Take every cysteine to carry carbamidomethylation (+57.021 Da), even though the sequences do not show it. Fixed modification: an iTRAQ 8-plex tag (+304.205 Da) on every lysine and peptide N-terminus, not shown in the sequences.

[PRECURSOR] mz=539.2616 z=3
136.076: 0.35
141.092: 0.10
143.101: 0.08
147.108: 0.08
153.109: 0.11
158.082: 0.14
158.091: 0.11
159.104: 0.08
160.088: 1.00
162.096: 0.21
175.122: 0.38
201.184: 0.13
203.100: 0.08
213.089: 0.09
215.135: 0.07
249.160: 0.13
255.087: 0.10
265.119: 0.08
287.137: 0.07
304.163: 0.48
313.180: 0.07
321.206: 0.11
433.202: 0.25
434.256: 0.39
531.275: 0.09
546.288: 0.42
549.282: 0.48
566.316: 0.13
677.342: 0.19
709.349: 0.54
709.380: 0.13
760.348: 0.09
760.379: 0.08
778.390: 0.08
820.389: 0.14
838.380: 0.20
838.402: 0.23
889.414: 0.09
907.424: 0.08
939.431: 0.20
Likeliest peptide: EDQTEYLEER
Conf.: 99%
Other contenders: nothing close
Elemental formula: C61[13C]7H106N17[15N]O27
Explained intensity: 59%
Bond coverage: 9 of 9
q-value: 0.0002
Neutral mass: 1614.763 Da
What each peak is: y5 709.349, b2 549.282, y2 304.163, y4 546.288, b1 434.256, y1 175.122, Imm-Y 136.076, y3 433.202, y6 838.402, y7 939.431, b3 677.342, y6-H2O 820.389, y1-NH3 158.091, b5-H2O 889.414, b2-H2O 531.275, b4-H2O 760.379, b4 778.390, b5 907.424, y2-NH3 287.137

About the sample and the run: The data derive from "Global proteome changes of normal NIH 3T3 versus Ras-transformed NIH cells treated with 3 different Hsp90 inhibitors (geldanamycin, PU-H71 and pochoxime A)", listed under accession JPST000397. The origin of the sample is Mus musculus. Sample conditions: material: cultured fibroblast cells; time: 24 h treatment; medium: DMEM with 10% fetal bovine serum; mixed in run: normal NIH-3T3 and Ras-transformed NIH-3T3 cells treated with vehicle (DMSO), geldanamycin, PU-H71 or pochoxime A. Enzymatic digestion was performed using trypsin. Instrument of acquisition: TripleTOF 5600.